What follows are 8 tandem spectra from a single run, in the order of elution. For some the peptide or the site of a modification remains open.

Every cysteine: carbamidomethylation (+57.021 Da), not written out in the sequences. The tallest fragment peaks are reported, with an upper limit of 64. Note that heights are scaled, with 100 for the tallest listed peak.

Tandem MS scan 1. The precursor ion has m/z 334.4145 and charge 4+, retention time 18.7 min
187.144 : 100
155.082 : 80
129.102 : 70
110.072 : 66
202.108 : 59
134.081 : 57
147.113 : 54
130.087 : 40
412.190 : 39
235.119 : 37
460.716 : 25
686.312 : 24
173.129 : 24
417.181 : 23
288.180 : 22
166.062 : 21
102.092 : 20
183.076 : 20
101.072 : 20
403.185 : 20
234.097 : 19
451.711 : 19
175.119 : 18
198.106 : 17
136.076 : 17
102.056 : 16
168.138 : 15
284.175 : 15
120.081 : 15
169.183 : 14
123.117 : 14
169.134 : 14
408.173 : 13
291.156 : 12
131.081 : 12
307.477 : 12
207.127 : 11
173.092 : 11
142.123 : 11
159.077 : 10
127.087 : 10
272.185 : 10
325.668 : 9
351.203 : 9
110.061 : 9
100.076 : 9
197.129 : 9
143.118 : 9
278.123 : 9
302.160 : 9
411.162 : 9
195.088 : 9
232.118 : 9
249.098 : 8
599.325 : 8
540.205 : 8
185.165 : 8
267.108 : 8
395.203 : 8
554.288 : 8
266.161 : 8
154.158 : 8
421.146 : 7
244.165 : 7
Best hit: EATIPHGTDEHK
Probability correct: 90%
Formula: C56H87N17O21; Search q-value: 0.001; Source protein: Protein F37C4.5 (CELE_ZK1055.7, O76449); Species: Caenorhabditis elegans; Precursor neutral mass: 1333.629 Da
What each peak is:
187.144 : 100 <n/a>
155.082 : 80 <n/a>
129.102 : 70 <y1-H2O>
110.072 : 66 <immonium H>
202.108 : 59 <n/a>
134.081 : 57 <n/a>
147.113 : 54 <y1>
130.087 : 40 <y1-NH3>
412.190 : 39 <y7 2+>
235.119 : 37 <n/a>
460.716 : 25 <y8 2+>
686.312 : 24 <y6>
173.129 : 24 <n/a>
417.181 : 23 <n/a>
288.180 : 22 <n/a>
166.062 : 21 <n/a>
102.092 : 20 <n/a>
183.076 : 20 <b2-H2O>
101.072 : 20 <n/a>
403.185 : 20 <y7-H2O 2+>
234.097 : 19 <n/a>
451.711 : 19 <y8-H2O 2+>
175.119 : 18 <n/a>
198.106 : 17 <y3-H2O 2+>
136.076 : 17 <n/a>
102.056 : 16 <a1>
168.138 : 15 <n/a>
284.175 : 15 <y2>
120.081 : 15 <n/a>
169.183 : 14 <n/a>
123.117 : 14 <n/a>
169.134 : 14 <n/a>
408.173 : 13 <n/a>
291.156 : 12 <n/a>
131.081 : 12 <n/a>
307.477 : 12 <y8 3+>
207.127 : 11 <n/a>
173.092 : 11 <a2>
142.123 : 11 <n/a>
159.077 : 10 <n/a>
127.087 : 10 <n/a>
272.185 : 10 <n/a>
325.668 : 9 <n/a>
351.203 : 9 <n/a>
110.061 : 9 <n/a>
100.076 : 9 <n/a>
197.129 : 9 <n/a>
143.118 : 9 <n/a>
278.123 : 9 <n/a>
302.160 : 9 <n/a>
411.162 : 9 <internal HGTD>
195.088 : 9 <n/a>
232.118 : 9 <n/a>
249.098 : 8 <n/a>
599.325 : 8 <n/a>
540.205 : 8 <n/a>
185.165 : 8 <n/a>
267.108 : 8 <n/a>
395.203 : 8 <y3-H2O>
554.288 : 8 <n/a>
266.161 : 8 <y2-H2O>
154.158 : 8 <n/a>
421.146 : 7 <n/a>
244.165 : 7 <n/a>

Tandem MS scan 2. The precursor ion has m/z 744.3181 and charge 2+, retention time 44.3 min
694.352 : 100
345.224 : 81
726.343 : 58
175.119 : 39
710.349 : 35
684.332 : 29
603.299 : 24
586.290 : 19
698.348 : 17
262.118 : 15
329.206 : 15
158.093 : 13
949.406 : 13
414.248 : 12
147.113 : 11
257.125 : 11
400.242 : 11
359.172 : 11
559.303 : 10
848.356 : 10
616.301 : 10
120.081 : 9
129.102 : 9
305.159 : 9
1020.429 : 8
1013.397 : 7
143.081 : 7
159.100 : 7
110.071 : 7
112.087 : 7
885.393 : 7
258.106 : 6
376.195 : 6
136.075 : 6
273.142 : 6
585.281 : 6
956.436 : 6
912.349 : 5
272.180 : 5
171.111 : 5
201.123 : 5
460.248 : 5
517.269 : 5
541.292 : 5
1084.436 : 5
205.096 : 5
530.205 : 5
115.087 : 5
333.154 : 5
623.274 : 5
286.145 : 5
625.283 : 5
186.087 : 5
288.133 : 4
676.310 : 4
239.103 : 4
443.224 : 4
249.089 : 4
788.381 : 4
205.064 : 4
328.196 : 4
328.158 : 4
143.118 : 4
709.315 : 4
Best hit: FGGAAATGDGDVM[Oxidation]M[Oxidation]R
Probability correct: 90%
Formula: C59H94N18O23S2; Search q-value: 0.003; Source protein: Putative N(4)-(beta-N-acetylglucosaminyl)-L-asparaginase (R04B3.2, Q21697); Species: Caenorhabditis elegans; Precursor neutral mass: 1486.622 Da
What each peak is:
694.352 : 100 <n/a>
345.224 : 81 <n/a>
726.343 : 58 <n/a>
175.119 : 39 <y1>
710.349 : 35 <n/a>
684.332 : 29 <n/a>
603.299 : 24 <n/a>
586.290 : 19 <n/a>
698.348 : 17 <n/a>
262.118 : 15 <b3>
329.206 : 15 <n/a>
158.093 : 13 <y1-NH3>
949.406 : 13 <y9-CH4SO>
414.248 : 12 <n/a>
147.113 : 11 <n/a>
257.125 : 11 <n/a>
400.242 : 11 <n/a>
359.172 : 11 <n/a>
559.303 : 10 <n/a>
848.356 : 10 <y8-CH4SO>
616.301 : 10 <n/a>
120.081 : 9 <immonium F>
129.102 : 9 <n/a>
305.159 : 9 <a4>
1020.429 : 8 <n/a>
1013.397 : 7 <y9>
143.081 : 7 <n/a>
159.100 : 7 <n/a>
110.071 : 7 <n/a>
112.087 : 7 <immonium R-NH3>
885.393 : 7 <n/a>
258.106 : 6 <n/a>
376.195 : 6 <n/a>
136.075 : 6 <n/a>
273.142 : 6 <n/a>
585.281 : 6 <n/a>
956.436 : 6 <n/a>
912.349 : 5 <y8>
272.180 : 5 <n/a>
171.111 : 5 <n/a>
201.123 : 5 <n/a>
460.248 : 5 <n/a>
517.269 : 5 <n/a>
541.292 : 5 <n/a>
1084.436 : 5 <y10>
205.096 : 5 <b2>
530.205 : 5 <n/a>
115.087 : 5 <n/a>
333.154 : 5 <b4>
623.274 : 5 <n/a>
286.145 : 5 <n/a>
625.283 : 5 <n/a>
186.087 : 5 <n/a>
288.133 : 4 <n/a>
676.310 : 4 <y6-CH4SO>
239.103 : 4 <n/a>
443.224 : 4 <n/a>
249.089 : 4 <n/a>
788.381 : 4 <n/a>
205.064 : 4 <n/a>
328.196 : 4 <n/a>
328.158 : 4 <n/a>
143.118 : 4 <n/a>
709.315 : 4 <n/a>

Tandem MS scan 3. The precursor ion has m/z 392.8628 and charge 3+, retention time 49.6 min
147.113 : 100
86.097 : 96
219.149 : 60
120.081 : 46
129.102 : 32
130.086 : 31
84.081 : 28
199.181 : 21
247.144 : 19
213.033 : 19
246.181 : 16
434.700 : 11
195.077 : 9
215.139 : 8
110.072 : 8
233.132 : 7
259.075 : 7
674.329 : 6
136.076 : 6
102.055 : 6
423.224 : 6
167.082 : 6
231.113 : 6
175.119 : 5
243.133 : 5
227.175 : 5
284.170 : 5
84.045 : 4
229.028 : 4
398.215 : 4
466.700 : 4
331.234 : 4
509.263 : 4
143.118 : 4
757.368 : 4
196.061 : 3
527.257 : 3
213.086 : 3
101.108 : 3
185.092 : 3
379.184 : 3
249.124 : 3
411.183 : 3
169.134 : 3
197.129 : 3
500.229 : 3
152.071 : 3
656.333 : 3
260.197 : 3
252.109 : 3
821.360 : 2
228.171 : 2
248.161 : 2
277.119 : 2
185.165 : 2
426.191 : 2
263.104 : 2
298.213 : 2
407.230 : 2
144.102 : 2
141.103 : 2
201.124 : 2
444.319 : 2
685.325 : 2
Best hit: LIEM[Oxidation]FENHK
Probability correct: 99%
Formula: C52H81N13O16S; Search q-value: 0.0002; Source protein: Probable clathrin heavy chain 1 (chc-1, P34574); Species: Caenorhabditis elegans; Precursor neutral mass: 1175.567 Da
What each peak is:
147.113 : 100 <y1>
86.097 : 96 <immonium L/I>
219.149 : 60 <n/a>
120.081 : 46 <immonium F>
129.102 : 32 <y1-H2O>
130.086 : 31 <y1-NH3>
84.081 : 28 <immonium K-NH3>
199.181 : 21 <a2>
247.144 : 19 <n/a>
213.033 : 19 <n/a>
246.181 : 16 <n/a>
434.700 : 11 <n/a>
195.077 : 9 <n/a>
215.139 : 8 <internal IE-CO>
110.072 : 8 <immonium H>
233.132 : 7 <n/a>
259.075 : 7 <n/a>
674.329 : 6 <y5>
136.076 : 6 <n/a>
102.055 : 6 <immonium E>
423.224 : 6 <n/a>
167.082 : 6 <n/a>
231.113 : 6 <n/a>
175.119 : 5 <n/a>
243.133 : 5 <internal IE>
227.175 : 5 <b2>
284.170 : 5 <y2>
84.045 : 4 <immonium E-H2O>
229.028 : 4 <n/a>
398.215 : 4 <y3>
466.700 : 4 <y7-H2O 2+>
331.234 : 4 <n/a>
509.263 : 4 <n/a>
143.118 : 4 <n/a>
757.368 : 4 <n/a>
196.061 : 3 <n/a>
527.257 : 3 <y4>
213.086 : 3 <n/a>
101.108 : 3 <immonium K>
185.092 : 3 <n/a>
379.184 : 3 <y6-CH4SO 2+>
249.124 : 3 <internal FE-CO>
411.183 : 3 <y6 2+>
169.134 : 3 <n/a>
197.129 : 3 <n/a>
500.229 : 3 <n/a>
152.071 : 3 <n/a>
656.333 : 3 <n/a>
260.197 : 3 <n/a>
252.109 : 3 <internal NH>
821.360 : 2 <y6>
228.171 : 2 <n/a>
248.161 : 2 <n/a>
277.119 : 2 <internal FE>
185.165 : 2 <n/a>
426.191 : 2 <n/a>
263.104 : 2 <n/a>
298.213 : 2 <n/a>
407.230 : 2 <n/a>
144.102 : 2 <n/a>
141.103 : 2 <n/a>
201.124 : 2 <n/a>
444.319 : 2 <n/a>
685.325 : 2 <n/a>

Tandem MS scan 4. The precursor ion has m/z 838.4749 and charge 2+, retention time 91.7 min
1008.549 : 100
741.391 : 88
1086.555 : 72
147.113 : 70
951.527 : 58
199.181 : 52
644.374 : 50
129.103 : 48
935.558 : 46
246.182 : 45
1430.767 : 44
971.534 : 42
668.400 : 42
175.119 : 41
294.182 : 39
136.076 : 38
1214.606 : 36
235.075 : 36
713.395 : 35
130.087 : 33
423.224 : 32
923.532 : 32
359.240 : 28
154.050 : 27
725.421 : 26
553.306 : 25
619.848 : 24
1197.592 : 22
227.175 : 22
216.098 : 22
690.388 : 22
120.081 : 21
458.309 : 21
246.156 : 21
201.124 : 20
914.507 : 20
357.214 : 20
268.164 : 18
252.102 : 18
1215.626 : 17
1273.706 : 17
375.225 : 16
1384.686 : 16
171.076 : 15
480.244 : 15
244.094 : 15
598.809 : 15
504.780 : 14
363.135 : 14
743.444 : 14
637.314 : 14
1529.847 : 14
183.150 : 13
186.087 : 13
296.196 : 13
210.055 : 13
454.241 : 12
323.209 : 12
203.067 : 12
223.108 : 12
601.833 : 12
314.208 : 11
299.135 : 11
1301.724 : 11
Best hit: RAPESTVPIGPPVEVK
Probability correct: 99%
Formula: C75H126N20O23; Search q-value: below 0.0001; Source protein: NOmpA Homolog (Drosophila nompA: no mechanoreceptor potential A) (noah-1, Q8T3B7); Species: Caenorhabditis elegans; Precursor neutral mass: 1674.935 Da
What each peak is:
1008.549 : 100 <b10>
741.391 : 88 <b7>
1086.555 : 72 <n/a>
147.113 : 70 <y1>
951.527 : 58 <b9>
199.181 : 52 <n/a>
644.374 : 50 <n/a>
129.103 : 48 <y1-H2O>
935.558 : 46 <y9>
246.182 : 45 <y2>
1430.767 : 44 <b14>
971.534 : 42 <n/a>
668.400 : 42 <y6>
175.119 : 41 <n/a>
294.182 : 39 <internal PPV>
136.076 : 38 <n/a>
1214.606 : 36 <n/a>
235.075 : 36 <n/a>
713.395 : 35 <a7>
130.087 : 33 <y1-NH3>
423.224 : 32 <internal PPVE>
923.532 : 32 <a9>
359.240 : 28 <n/a>
154.050 : 27 <n/a>
725.421 : 26 <y7>
553.306 : 25 <b11 2+>
619.848 : 24 <n/a>
1197.592 : 22 <n/a>
227.175 : 22 <n/a>
216.098 : 22 <n/a>
690.388 : 22 <n/a>
120.081 : 21 <n/a>
458.309 : 21 <n/a>
246.156 : 21 <n/a>
201.124 : 20 <n/a>
914.507 : 20 <n/a>
357.214 : 20 <y3-H2O>
268.164 : 18 <internal PIG>
252.102 : 18 <n/a>
1215.626 : 17 <n/a>
1273.706 : 17 <n/a>
375.225 : 16 <y3>
1384.686 : 16 <n/a>
171.076 : 15 <n/a>
480.244 : 15 <n/a>
244.094 : 15 <n/a>
598.809 : 15 <n/a>
504.780 : 14 <b10 2+>
363.135 : 14 <n/a>
743.444 : 14 <n/a>
637.314 : 14 <n/a>
1529.847 : 14 <b15>
183.150 : 13 <n/a>
186.087 : 13 <n/a>
296.196 : 13 <n/a>
210.055 : 13 <n/a>
454.241 : 12 <b4>
323.209 : 12 <n/a>
203.067 : 12 <n/a>
223.108 : 12 <n/a>
601.833 : 12 <b12 2+>
314.208 : 11 <n/a>
299.135 : 11 <n/a>
1301.724 : 11 <b13>

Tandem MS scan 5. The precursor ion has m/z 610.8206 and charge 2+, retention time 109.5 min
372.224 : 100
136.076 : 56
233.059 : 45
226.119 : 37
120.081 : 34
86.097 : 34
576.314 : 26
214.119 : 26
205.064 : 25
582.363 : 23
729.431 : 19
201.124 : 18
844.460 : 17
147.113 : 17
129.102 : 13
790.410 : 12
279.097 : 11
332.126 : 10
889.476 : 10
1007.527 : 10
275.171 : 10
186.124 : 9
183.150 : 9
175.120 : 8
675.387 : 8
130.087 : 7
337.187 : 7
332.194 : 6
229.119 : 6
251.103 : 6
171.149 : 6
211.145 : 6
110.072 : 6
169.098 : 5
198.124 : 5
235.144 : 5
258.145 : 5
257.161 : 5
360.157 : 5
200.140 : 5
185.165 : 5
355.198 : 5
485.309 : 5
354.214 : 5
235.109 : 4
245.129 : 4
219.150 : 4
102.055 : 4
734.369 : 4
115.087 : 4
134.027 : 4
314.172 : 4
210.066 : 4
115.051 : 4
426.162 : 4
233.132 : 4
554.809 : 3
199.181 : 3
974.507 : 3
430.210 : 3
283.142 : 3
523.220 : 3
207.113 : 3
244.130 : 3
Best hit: GGVYDFPLPQK
Probability correct: 99%
Formula: C58H85N13O16; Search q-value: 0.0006; Source protein: Equilibrative nucleoside transporter 1 (ent-1, G5EDJ3); Species: Caenorhabditis elegans; Precursor neutral mass: 1219.627 Da
What each peak is:
372.224 : 100 <y3>
136.076 : 56 <immonium Y>
233.059 : 45 <n/a>
226.119 : 37 <internal PQ>
120.081 : 34 <immonium F>
86.097 : 34 <immonium L/I>
576.314 : 26 <n/a>
214.119 : 26 <b3>
205.064 : 25 <n/a>
582.363 : 23 <y5>
729.431 : 19 <y6>
201.124 : 18 <n/a>
844.460 : 17 <y7>
147.113 : 17 <y1>
129.102 : 13 <y1-H2O>
790.410 : 12 <n/a>
279.097 : 11 <internal YD>
332.126 : 10 <n/a>
889.476 : 10 <n/a>
1007.527 : 10 <y8>
275.171 : 10 <y2>
186.124 : 9 <a3>
183.150 : 9 <internal PL-CO>
175.120 : 8 <n/a>
675.387 : 8 <n/a>
130.087 : 7 <y1-NH3>
337.187 : 7 <n/a>
332.194 : 6 <n/a>
229.119 : 6 <n/a>
251.103 : 6 <internal YD-CO>
171.149 : 6 <n/a>
211.145 : 6 <internal PL>
110.072 : 6 <n/a>
169.098 : 5 <n/a>
198.124 : 5 <internal PQ-CO>
235.144 : 5 <n/a>
258.145 : 5 <y2-NH3>
257.161 : 5 <y2-H2O>
360.157 : 5 <internal DFP>
200.140 : 5 <n/a>
185.165 : 5 <n/a>
355.198 : 5 <y3-NH3>
485.309 : 5 <y4>
354.214 : 5 <y3-H2O>
235.109 : 4 <n/a>
245.129 : 4 <internal FP>
219.150 : 4 <n/a>
102.055 : 4 <n/a>
734.369 : 4 <n/a>
115.087 : 4 <n/a>
134.027 : 4 <n/a>
314.172 : 4 <n/a>
210.066 : 4 <n/a>
115.051 : 4 <b2>
426.162 : 4 <n/a>
233.132 : 4 <n/a>
554.809 : 3 <n/a>
199.181 : 3 <n/a>
974.507 : 3 <n/a>
430.210 : 3 <n/a>
283.142 : 3 <n/a>
523.220 : 3 <internal YDFP>
207.113 : 3 <n/a>
244.130 : 3 <n/a>

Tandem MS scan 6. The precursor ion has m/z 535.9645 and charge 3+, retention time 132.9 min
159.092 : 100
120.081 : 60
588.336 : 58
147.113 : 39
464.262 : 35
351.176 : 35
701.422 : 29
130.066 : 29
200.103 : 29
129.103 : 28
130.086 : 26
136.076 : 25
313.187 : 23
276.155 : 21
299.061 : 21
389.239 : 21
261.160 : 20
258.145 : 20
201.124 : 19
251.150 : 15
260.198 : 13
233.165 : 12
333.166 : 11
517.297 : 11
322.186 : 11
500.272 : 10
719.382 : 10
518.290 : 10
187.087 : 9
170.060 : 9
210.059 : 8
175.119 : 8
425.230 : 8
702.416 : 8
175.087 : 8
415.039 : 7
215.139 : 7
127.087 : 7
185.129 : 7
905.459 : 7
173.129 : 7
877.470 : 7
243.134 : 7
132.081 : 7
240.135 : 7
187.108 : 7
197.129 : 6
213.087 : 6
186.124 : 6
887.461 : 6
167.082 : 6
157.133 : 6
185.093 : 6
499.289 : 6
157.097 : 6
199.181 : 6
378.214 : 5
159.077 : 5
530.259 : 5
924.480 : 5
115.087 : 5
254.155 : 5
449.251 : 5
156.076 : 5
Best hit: NVHLAPSWLAQLEK
Probability correct: 99%
Formula: C74H116N20O20; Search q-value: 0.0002; Source protein: Dynein heavy chain, cytoplasmic (dhc-1, Q19020); Species: Caenorhabditis elegans; Precursor neutral mass: 1604.872 Da
What each peak is:
159.092 : 100 <immonium W>
120.081 : 60 <n/a>
588.336 : 58 <y5>
147.113 : 39 <y1>
464.262 : 35 <b4>
351.176 : 35 <b3>
701.422 : 29 <y6>
130.066 : 29 <y2-NH3 2+>
200.103 : 29 <internal AQ>
129.103 : 28 <y1-H2O>
130.086 : 26 <y1-NH3>
136.076 : 25 <n/a>
313.187 : 23 <internal LAQ>
276.155 : 21 <y2>
299.061 : 21 <n/a>
389.239 : 21 <y3>
261.160 : 20 <n/a>
258.145 : 20 <y2-H2O>
201.124 : 19 <n/a>
251.150 : 15 <internal HL>
260.198 : 13 <n/a>
233.165 : 12 <n/a>
333.166 : 11 <b3-H2O>
517.297 : 11 <y4>
322.186 : 11 <internal HLA>
500.272 : 10 <y4-NH3>
719.382 : 10 <b7>
518.290 : 10 <n/a>
187.087 : 9 <n/a>
170.060 : 9 <n/a>
210.059 : 8 <n/a>
175.119 : 8 <n/a>
425.230 : 8 <n/a>
702.416 : 8 <n/a>
175.087 : 8 <n/a>
415.039 : 7 <n/a>
215.139 : 7 <internal LE-CO>
127.087 : 7 <n/a>
185.129 : 7 <internal LA>
905.459 : 7 <b8>
173.129 : 7 <n/a>
877.470 : 7 <a8>
243.134 : 7 <internal LE>
132.081 : 7 <n/a>
240.135 : 7 <n/a>
187.108 : 7 <n/a>
197.129 : 6 <n/a>
213.087 : 6 <n/a>
186.124 : 6 <a2>
887.461 : 6 <b8-H2O>
167.082 : 6 <internal PS-H2O>
157.133 : 6 <internal LA-CO>
185.093 : 6 <internal PS>
499.289 : 6 <y4-H2O>
157.097 : 6 <internal PS-CO>
199.181 : 6 <n/a>
378.214 : 5 <n/a>
159.077 : 5 <n/a>
530.259 : 5 <n/a>
924.480 : 5 <n/a>
115.087 : 5 <n/a>
254.155 : 5 <n/a>
449.251 : 5 <n/a>
156.076 : 5 <n/a>

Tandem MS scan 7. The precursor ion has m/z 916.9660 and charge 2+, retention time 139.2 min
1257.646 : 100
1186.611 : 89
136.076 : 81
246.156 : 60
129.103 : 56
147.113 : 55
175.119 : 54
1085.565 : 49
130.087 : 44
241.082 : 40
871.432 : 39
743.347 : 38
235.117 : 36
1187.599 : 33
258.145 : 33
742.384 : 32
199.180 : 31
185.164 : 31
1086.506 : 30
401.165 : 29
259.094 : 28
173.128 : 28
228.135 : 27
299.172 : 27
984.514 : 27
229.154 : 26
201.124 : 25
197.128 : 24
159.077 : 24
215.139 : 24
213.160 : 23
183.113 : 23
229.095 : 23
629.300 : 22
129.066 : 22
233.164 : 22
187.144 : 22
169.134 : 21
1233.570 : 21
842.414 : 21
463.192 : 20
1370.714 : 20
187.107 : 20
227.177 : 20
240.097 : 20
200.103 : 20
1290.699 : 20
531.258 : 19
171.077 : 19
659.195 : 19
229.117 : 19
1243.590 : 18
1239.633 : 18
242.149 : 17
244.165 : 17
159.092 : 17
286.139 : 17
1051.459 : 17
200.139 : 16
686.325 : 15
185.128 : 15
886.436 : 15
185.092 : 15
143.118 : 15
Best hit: FSNNLATTIELQYYR
Probability correct: 99%
Formula: C83H125N21O26; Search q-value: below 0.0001; Source protein: DNA replication licensing factor mcm-6 (mcm-6, P34647); Species: Caenorhabditis elegans; Precursor neutral mass: 1831.917 Da
What each peak is:
1257.646 : 100 <y10>
1186.611 : 89 <y9>
136.076 : 81 <immonium Y>
246.156 : 60 <n/a>
129.103 : 56 <n/a>
147.113 : 55 <n/a>
175.119 : 54 <y1>
1085.565 : 49 <y8>
130.087 : 44 <n/a>
241.082 : 40 <n/a>
871.432 : 39 <y6>
743.347 : 38 <n/a>
235.117 : 36 <n/a>
1187.599 : 33 <b11-NH3>
258.145 : 33 <n/a>
742.384 : 32 <y5>
199.180 : 31 <n/a>
185.164 : 31 <n/a>
1086.506 : 30 <n/a>
401.165 : 29 <n/a>
259.094 : 28 <n/a>
173.128 : 28 <n/a>
228.135 : 27 <n/a>
299.172 : 27 <internal NLA>
984.514 : 27 <y7>
229.154 : 26 <n/a>
201.124 : 25 <n/a>
197.128 : 24 <n/a>
159.077 : 24 <n/a>
215.139 : 24 <n/a>
213.160 : 23 <n/a>
183.113 : 23 <n/a>
229.095 : 23 <n/a>
629.300 : 22 <y4>
129.066 : 22 <n/a>
233.164 : 22 <n/a>
187.144 : 22 <n/a>
169.134 : 21 <n/a>
1233.570 : 21 <n/a>
842.414 : 21 <n/a>
463.192 : 20 <b4>
1370.714 : 20 <y11>
187.107 : 20 <n/a>
227.177 : 20 <n/a>
240.097 : 20 <n/a>
200.103 : 20 <n/a>
1290.699 : 20 <n/a>
531.258 : 19 <n/a>
171.077 : 19 <n/a>
659.195 : 19 <n/a>
229.117 : 19 <n/a>
1243.590 : 18 <n/a>
1239.633 : 18 <y10-H2O>
242.149 : 17 <n/a>
244.165 : 17 <n/a>
159.092 : 17 <n/a>
286.139 : 17 <n/a>
1051.459 : 17 <n/a>
200.139 : 16 <n/a>
686.325 : 15 <n/a>
185.128 : 15 <n/a>
886.436 : 15 <n/a>
185.092 : 15 <n/a>
143.118 : 15 <n/a>

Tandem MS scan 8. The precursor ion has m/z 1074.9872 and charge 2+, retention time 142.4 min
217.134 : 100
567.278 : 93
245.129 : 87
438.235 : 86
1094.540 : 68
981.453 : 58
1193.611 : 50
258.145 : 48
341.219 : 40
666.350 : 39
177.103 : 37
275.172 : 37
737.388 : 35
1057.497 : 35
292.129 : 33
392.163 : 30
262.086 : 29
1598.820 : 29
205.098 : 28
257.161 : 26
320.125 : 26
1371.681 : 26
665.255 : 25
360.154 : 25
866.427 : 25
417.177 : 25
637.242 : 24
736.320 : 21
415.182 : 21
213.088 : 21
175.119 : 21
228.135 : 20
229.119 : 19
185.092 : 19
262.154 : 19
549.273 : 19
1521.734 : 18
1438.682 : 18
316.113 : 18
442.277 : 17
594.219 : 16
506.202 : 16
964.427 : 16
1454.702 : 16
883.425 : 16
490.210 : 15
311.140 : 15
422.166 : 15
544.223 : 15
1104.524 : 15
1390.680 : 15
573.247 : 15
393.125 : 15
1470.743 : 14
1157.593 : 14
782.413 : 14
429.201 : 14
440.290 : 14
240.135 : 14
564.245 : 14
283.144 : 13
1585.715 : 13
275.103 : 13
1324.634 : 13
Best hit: GFDPFM[Oxidation]NMVIDEAVEYQK
Probability correct: 80%
Close rivals: GFDPFMNM[Oxidation]VIDEAVEYQK (15%)
Source protein: Probable small nuclear ribonucleoprotein G (snr-7, Q9N4G9); Species: Caenorhabditis elegans; Precursor neutral mass: 2147.960 Da
What each peak is for the leading candidate:
217.134 : 100 <internal PF-CO>
567.278 : 93 <y4>
245.129 : 87 <internal PF>
438.235 : 86 <y3>
1094.540 : 68 <y9>
981.453 : 58 <y8>
1193.611 : 50 <y10>
258.145 : 48 <y2-NH3>
341.219 : 40 <n/a>
666.350 : 39 <y5>
177.103 : 37 <a2>
275.172 : 37 <y2>
737.388 : 35 <y6>
1057.497 : 35 <n/a>
292.129 : 33 <a3>
392.163 : 30 <internal PFM[Oxidation]>
262.086 : 29 <internal M[Oxidation]N>
1598.820 : 29 <n/a>
205.098 : 28 <b2>
257.161 : 26 <y2-H2O>
320.125 : 26 <b3>
1371.681 : 26 <n/a>
665.255 : 25 <n/a>
360.154 : 25 <internal FDP>
866.427 : 25 <y7>
417.177 : 25 <b4>
637.242 : 24 <n/a>
736.320 : 21 <internal PFM[Oxidation]NMV>
415.182 : 21 <internal DEAV>
213.088 : 21 <internal DP>
175.119 : 21 <n/a>
228.135 : 20 <n/a>
229.119 : 19 <internal ID>
185.092 : 19 <internal DP-CO>
262.154 : 19 <n/a>
549.273 : 19 <y4-H2O>
1521.734 : 18 <y13-CH4SO>
1438.682 : 18 <y12>
316.113 : 18 <internal DEA>
442.277 : 17 <n/a>
594.219 : 16 <n/a>
506.202 : 16 <n/a>
964.427 : 16 <y8-NH3>
1454.702 : 16 <n/a>
883.425 : 16 <n/a>
490.210 : 15 <n/a>
311.140 : 15 <n/a>
422.166 : 15 <n/a>
544.223 : 15 <n/a>
1104.524 : 15 <b10-CH4SO>
1390.680 : 15 <n/a>
573.247 : 15 <n/a>
393.125 : 15 <internal M[Oxidation]NM>
1470.743 : 14 <n/a>
1157.593 : 14 <n/a>
782.413 : 14 <n/a>
429.201 : 14 <internal IDEA>
440.290 : 14 <n/a>
240.135 : 14 <n/a>
564.245 : 14 <b5>
283.144 : 13 <n/a>
1585.715 : 13 <y13>
275.103 : 13 <n/a>
1324.634 : 13 <n/a>

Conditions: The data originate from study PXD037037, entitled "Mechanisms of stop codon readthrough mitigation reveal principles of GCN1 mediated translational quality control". Species listed for the study: Caenorhabditis elegans and Homo sapiens. Digestion enzyme: trypsin. Instrument = Q Exactive HF; fragmentation = HCD.